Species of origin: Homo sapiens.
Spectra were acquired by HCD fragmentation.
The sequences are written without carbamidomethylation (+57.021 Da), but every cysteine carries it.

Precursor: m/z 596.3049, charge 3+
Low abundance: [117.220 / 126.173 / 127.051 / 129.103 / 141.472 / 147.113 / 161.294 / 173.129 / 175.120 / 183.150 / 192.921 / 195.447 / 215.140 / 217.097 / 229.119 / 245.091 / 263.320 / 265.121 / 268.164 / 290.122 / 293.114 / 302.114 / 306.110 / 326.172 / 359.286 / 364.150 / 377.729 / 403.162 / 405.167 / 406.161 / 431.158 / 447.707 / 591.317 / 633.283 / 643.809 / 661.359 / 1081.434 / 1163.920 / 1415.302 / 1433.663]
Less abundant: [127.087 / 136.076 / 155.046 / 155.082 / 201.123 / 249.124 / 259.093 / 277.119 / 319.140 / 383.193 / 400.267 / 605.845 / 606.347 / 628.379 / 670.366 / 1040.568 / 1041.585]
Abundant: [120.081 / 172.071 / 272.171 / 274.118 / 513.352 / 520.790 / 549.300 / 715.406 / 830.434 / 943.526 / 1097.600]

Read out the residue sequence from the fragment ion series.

The precursor at m/z 596.3049 with charge 3+ has a neutral mass of 1785.893 Da.

Take water plus a proton (19.018) as the start and read the y series from the C-terminus:
y1 175.120: +156.102 = R
y2 272.171: +97.051 = P
y3 400.267: +128.096 = K
y4 513.352: +113.085 = L/I
y5 628.379: +115.027 = D
y6 715.406: +87.027 = S
y7 830.434: +115.028 = D
y8 943.526: +113.092 = L/I
y9 1040.568: +97.042 = P
y10 1097.600: +57.032 = G
Step from the last y ion to MH+: 689.30 = a gap (residues unknown)

b series | from N-terminus | start H+ (1.007):
b2 172.071: +171.064 = a gap that fits G + N (order open)
b3 319.140: +147.069 = F

Joining the ladders at b 319.140 and y 1097.600: 371.17 = a gap (residues unknown)

Reading, N- to C-terminus: <171.064>F<371.17>GPLDSDLKPR (unresolved stretches are given as masses). Mass does not tell L from I, so L stands for either.

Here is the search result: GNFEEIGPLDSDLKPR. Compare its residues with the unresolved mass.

GN accounts for the 171.064 gap (calc. 171.064).
EEI accounts for the 371.17 gap (calc. 371.169).
Its calculated mass is 1785.890 Da, and the precursor gives 1785.893.

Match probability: 0.99
Labelled peaks: 175.12 (y1), 272.17 (y2), 400.27 (y3), 513.35 (y4), 628.38 (y5), 715.41 (y6), 830.43 (y7), 943.53 (y8), 1040.57 (y9), 520.79 (y9(2+)), 1097.60 (y10), 549.30 (y10(2+)), 605.85 (y11(2+)), 670.37 (y12(2+)), 172.07 (b2), 319.14 (b3), 661.36 (y12-18(2+)), 155.05 (b2-17), 302.11 (b3-17), 431.16 (b4-17), 127.09 (GP-28 internal), 155.08 (GP internal), 201.12 (LD-28 internal), 229.12 (LD internal), 249.12 (FE-28 internal), 259.09 (EE internal), 268.16 (IGP internal), 277.12 (FE internal), 326.17 (PLD internal), 383.19 (GPLD internal), 406.16 (FEE internal), 120.08 (Imm-F), 606.35 (y11(2+) iso1)